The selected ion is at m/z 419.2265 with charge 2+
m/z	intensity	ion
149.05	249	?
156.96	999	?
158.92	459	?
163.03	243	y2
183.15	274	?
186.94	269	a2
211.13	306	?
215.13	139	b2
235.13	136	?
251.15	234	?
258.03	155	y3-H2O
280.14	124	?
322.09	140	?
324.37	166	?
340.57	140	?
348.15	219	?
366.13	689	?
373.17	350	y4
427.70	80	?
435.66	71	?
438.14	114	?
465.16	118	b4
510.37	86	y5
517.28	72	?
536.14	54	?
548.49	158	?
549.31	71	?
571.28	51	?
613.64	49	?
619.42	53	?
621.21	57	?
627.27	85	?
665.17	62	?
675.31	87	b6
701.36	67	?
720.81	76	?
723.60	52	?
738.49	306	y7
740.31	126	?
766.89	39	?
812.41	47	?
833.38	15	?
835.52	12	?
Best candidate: VDLHPLSG, firm
Modifications: none | Chemical formula: C37H60N10O12 | Bond coverage: 5 of 7 | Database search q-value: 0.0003 | Protein: SPRY domain containing 3 (Spryd3, E9Q9B3) | Position in protein: 435-442 | Protein's organism: Mus musculus | Stretches of unproven order: P5-L6, S7-G8

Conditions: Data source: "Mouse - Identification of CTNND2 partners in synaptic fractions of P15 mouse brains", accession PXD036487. The sample was sourced from Mus musculus. Experimental condition: strain: Swiss; material: brain synaptic membrane fraction; time: postnatal day 15. Proteolytic enzyme: trypsin. The instrument in this experiment was Orbitrap Fusion; ions were fragmented by HCD. MS2 resolution: low (0.5 m/z tolerance).